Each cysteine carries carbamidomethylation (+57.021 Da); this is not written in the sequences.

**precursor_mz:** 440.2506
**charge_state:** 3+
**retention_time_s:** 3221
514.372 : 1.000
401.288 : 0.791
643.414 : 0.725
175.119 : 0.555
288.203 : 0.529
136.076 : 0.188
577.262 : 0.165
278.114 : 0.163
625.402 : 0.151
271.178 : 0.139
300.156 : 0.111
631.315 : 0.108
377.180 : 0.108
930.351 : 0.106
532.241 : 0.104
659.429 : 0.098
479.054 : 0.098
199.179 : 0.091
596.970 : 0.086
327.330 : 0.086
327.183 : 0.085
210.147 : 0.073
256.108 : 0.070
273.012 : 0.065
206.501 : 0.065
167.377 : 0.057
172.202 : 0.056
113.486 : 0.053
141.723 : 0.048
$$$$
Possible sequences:
1. YNVEAVELLIR, firm, 99%
Chemical formula: C60H99N15O18
Theoretical neutral mass: 1317.7293 Da
Share of listed intensity explained: 77%
Measured neutral mass: 1317.730 Da
Ions assigned:
  175.119 y1
  288.203 y2
  401.288 y3
  514.372 y4
  643.414 y5
  278.114 b2
  377.180 b3
  577.262 b5
  271.178 y2-NH3
  625.402 y5-H2O
  300.156 internal VEA
  136.076 Y immonium

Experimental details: Sample from Homo sapiens. The protease here was trypsin. Fragmentation method: HCD.